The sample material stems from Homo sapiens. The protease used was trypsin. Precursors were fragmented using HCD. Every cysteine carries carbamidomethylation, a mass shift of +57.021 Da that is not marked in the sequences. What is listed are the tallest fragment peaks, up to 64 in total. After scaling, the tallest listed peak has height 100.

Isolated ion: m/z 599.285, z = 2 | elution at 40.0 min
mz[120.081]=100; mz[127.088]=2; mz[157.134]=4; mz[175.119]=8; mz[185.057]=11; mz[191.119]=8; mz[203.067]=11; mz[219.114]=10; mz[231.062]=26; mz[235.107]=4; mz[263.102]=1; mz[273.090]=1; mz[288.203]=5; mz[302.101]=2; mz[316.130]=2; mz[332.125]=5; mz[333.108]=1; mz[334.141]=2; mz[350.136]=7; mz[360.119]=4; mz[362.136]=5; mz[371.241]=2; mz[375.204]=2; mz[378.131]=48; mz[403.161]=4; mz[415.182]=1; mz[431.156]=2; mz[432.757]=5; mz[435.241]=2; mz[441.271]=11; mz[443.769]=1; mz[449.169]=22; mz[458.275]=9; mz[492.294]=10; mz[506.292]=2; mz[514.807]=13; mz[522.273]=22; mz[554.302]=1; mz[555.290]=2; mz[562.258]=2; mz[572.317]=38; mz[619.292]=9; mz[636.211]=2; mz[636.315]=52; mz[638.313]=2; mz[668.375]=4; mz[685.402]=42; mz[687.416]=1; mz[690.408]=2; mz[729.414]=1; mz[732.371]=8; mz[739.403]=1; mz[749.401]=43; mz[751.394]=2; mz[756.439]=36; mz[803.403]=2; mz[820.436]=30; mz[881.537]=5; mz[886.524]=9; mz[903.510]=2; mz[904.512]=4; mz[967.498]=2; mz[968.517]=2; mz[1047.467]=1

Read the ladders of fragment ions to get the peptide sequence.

The precursor, m/z 599.285 with charge state 2+, has neutral mass 1196.555 Da.

y series (read from the C-terminus; start 19.018, water plus a proton):
y1 175.119: +156.101 = R
y2 288.203: +113.084 = L/I
y3 435.241: +147.038 = M(+15.99)
y4 522.273: +87.032 = S
y5 636.315: +114.042 = N
y6 749.401: +113.086 = L/I
y7 820.436: +71.035 = A
y8 967.498: +147.062 = F
Going from the last y ion to the whole peptide (MH+): 230.06 = possibly D + D

Stepping through the b ions from the N-terminus, beginning from a proton (1.007):
b2 231.062: +230.055 = possibly D + D
b3 378.131: +147.069 = F
b4 449.169: +71.038 = A
b5 562.258: +113.089 = L/I

The steps fix [230.055]FALNSM[+15.9949]LR, where a mass stands for residues that they leave open. Leu and Ile weigh the same, so both are written L.

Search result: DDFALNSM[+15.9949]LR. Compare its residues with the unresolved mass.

DD weighs 230.054, for the gap of 230.055.
The peptide's calculated mass is 1196.550 Da.

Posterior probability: 99%
Fragment annotation: 175.119 y(1)+; 288.203 y(2)+; 435.241 y(3)+; 522.273 y(4)+; 636.315 y(5)+; 749.401 y(6)+; 375.204 y(6)++; 820.436 y(7)+; 967.498 y(8)+; 231.062 b(2)+; 378.131 b(3)+; 449.169 b(4)+; 562.258 b(5)+; 371.241 y(3)-CH4SO+; 458.275 y(4)-CH4SO+; 572.317 y(5)-CH4SO+; 619.292 y(5)-NH3+; 685.402 y(6)-CH4SO+; 732.371 y(6)-NH3+; 756.439 y(7)-CH4SO+; 903.510 y(8)-CH4SO+; 360.119 b(3)-H2O+; 431.156 b(4)-H2O+; 203.067 a(2)+; 350.136 a(3)+; 191.119 internal FA-CO; 219.114 internal FA; 235.107 internal DF-CO; 263.102 internal DF; 334.141 internal DFA; 120.081 imm F